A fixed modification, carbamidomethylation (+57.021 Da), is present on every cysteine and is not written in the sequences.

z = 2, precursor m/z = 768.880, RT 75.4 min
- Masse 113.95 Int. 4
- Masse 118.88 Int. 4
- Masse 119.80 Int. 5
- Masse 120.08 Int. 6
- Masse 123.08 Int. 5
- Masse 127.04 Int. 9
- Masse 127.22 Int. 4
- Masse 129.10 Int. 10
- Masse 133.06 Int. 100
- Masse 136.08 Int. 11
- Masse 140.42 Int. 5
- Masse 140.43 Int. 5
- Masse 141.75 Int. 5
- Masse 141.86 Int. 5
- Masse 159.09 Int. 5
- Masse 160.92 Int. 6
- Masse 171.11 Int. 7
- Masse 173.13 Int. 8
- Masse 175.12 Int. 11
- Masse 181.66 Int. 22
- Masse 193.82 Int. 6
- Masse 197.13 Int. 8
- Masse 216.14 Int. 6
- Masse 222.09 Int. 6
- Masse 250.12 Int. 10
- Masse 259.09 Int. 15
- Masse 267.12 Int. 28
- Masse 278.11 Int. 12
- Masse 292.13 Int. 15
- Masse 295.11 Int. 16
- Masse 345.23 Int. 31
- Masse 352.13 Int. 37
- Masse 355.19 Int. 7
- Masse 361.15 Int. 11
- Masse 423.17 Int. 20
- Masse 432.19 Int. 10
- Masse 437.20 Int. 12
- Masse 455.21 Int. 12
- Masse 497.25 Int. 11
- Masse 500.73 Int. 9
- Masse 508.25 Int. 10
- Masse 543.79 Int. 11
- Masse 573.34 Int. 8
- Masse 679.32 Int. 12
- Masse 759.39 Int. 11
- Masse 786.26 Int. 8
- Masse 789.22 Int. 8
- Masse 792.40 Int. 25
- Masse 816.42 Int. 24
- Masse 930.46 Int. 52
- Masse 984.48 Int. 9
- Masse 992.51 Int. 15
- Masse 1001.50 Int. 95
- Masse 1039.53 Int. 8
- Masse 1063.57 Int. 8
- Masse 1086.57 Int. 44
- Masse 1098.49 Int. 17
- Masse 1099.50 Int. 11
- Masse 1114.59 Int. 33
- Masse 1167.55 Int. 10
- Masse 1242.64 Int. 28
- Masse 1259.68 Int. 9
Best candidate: MYGAIANGGEIDGIR (confident)
Mods: none
Chemical formula: C65H105N19O22S
Intensity explained: 45%
From protein: Esterase/beta-lactamase LipL (lipL, P71778)
Residues: 294-308
Species: Mycobacterium tuberculosis
Observed mass: 1535.745 Da
Labelled peaks:
| m/z | ion |
|---|---|
| 136.08 | Y immonium |
| 171.11 | int(GI) |
| 175.12 | y1 |
| 267.12 | a2 |
| 292.13 | int(YGA) |
| 295.11 | b2 |
| 345.23 | y3 |
| 352.13 | b3 |
| 423.17 | b4 |
| 573.34 | y5 |
| 759.39 | y7 |
| 816.42 | y8 |
| 930.46 | y9 |
| 984.48 | y10-NH3 |
| 1001.50 | y10 |
| 1114.59 | y11 |
| 1242.64 | y13 |

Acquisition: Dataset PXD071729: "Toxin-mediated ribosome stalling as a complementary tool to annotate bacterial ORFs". Sample organism: Mycobacterium tuberculosis H37Rv. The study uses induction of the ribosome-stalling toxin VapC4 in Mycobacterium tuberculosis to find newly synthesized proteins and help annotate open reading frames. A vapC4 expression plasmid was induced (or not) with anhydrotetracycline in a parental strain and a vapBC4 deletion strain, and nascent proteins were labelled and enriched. The sample was digested using trypsin. The measurements were made on Orbitrap Eclipse.